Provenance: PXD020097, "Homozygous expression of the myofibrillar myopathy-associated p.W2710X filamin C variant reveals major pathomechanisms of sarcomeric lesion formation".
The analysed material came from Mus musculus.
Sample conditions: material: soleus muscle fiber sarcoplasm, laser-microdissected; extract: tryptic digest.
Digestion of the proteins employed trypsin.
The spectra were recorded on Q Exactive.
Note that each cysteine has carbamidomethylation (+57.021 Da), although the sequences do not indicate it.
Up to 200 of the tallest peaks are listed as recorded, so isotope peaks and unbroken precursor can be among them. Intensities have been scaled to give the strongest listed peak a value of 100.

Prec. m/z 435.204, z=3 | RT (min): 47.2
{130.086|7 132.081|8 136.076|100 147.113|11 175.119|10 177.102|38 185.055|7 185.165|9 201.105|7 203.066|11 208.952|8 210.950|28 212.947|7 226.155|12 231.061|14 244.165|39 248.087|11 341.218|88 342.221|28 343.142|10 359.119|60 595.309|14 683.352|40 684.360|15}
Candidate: DDQVYPMNPPK
Confidence: 99%
Mods: none; Calculated monoisotopic mass: 1302.5914 Da; Bonds covered: 6 of 10; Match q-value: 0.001; From protein: Myosin-1 (Myh1, Q5SX40); Position in protein: 74-84; Taxon: Mus musculus
Fragment annotation:
y(1)-NH3 130.086
Y immonium 136.076
y(1) 147.113
a(2) 203.066
y(2)-H2O 226.155
b(2) 231.061
y(2) 244.165
y(3) 341.218
y(3) isotope 342.221
internal-PMN 343.142
b(3) 359.119
y(6) 683.352
y(6) isotope 684.360